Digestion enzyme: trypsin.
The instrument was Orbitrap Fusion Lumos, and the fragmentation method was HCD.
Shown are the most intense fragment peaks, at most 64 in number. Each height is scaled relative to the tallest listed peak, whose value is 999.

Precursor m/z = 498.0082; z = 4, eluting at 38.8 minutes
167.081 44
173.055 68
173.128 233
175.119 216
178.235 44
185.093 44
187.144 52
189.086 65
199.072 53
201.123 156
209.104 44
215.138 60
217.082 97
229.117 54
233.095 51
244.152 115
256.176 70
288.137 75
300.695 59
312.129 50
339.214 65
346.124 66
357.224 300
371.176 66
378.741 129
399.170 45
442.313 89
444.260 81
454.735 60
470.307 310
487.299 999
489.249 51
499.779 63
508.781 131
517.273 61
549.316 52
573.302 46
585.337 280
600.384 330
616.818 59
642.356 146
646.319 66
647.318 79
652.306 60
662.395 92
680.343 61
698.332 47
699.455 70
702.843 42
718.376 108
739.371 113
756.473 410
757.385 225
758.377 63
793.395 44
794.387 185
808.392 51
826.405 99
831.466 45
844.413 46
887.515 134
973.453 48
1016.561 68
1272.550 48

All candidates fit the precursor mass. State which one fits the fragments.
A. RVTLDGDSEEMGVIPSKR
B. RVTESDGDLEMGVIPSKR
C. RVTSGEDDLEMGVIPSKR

Selected: A, RVTLDGDSEEMGVIPSKR.

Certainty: near certain
Fragment ions: 175.119 y1 | 487.299 y4 | 244.152 y4++ | 600.384 y5 | 300.695 y5++ | 699.455 y6 | 756.473 y7 | 378.741 y7++ | 887.515 y8 | 444.260 y8++ | 1016.561 y9 | 508.781 y9++ | 573.302 y10++ | 616.818 y11++ | 702.843 y13++ | 256.176 b2 | 357.224 b3 | 470.307 b4 | 585.337 b5 | 642.356 b6 | 757.385 b7 | 844.413 b8 | 973.453 b9 | 499.779 y9-H2O++ | 808.392 y15-NH3++ | 339.214 b3-H2O | 739.371 b7-H2O | 826.405 b8-H2O | 1272.550 b12-H2O | 442.313 a4 | 167.081 int PS-H2O | 173.055 int DG | 173.128 int VT-CO | 185.093 int PS | 187.144 int TL-CO | 189.086 int SE-CO | 199.072 int SE-H2O | 201.123 int VT | 215.138 int TL | 217.082 int SE | 229.117 int LD | 288.137 int MGV | 346.124 int SEE